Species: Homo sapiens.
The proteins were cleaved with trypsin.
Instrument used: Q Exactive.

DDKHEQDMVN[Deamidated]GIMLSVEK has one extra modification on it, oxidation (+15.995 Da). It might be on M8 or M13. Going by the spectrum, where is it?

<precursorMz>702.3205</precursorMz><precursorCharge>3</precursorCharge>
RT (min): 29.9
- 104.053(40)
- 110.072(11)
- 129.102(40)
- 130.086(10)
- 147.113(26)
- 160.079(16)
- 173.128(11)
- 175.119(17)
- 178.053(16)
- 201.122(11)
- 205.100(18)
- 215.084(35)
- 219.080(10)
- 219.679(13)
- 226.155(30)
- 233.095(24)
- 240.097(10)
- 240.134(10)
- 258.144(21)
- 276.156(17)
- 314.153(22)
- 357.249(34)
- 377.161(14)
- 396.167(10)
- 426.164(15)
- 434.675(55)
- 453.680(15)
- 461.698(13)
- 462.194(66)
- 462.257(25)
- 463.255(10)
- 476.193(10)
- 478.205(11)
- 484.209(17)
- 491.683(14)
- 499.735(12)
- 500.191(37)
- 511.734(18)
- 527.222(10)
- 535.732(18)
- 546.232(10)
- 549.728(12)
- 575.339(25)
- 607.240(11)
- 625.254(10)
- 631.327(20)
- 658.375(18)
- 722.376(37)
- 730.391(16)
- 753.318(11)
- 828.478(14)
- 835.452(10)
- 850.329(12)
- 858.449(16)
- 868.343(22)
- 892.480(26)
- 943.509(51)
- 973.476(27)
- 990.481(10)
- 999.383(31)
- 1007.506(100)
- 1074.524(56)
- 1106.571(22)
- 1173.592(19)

Checked against b8++ at 500.191, y6 at 722.376 and y9 at 1007.506: M13 fits, no fit for M8. It is on M13, making the peptide DDKHEQDMVN[Deamidated]GIM[Oxidation]LSVEK.

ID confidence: 99%
Matched peaks: 104.053 imm(M) | 110.072 imm(H) | 129.102 y1-H2O | 130.086 y1-NH3 | 147.113 y1 | 173.128 internal LS-CO | 201.122 internal LS | 240.097 b4-NH3++ | 258.144 y2-H2O | 276.156 y2 | 377.161 b6++ | 426.164 b7-NH3++ | 434.675 b7++ | 462.257 y4 | 478.205 b4-H2O | 491.683 b8-NH3++ | 500.191 b8++ | 549.728 b9++ | 575.339 y5 | 607.240 b10++ | 625.254 b5 | 658.375 y6-CH4SO | 722.376 y6 | 753.318 b6 | 828.478 y8-CH4SO | 835.452 y7 | 850.329 b7-H2O | 868.343 b7 | 892.480 y8 | 943.509 y9-CH4SO | 990.481 y9-NH3 | 999.383 b8 | 1007.506 y9 | 1106.571 y10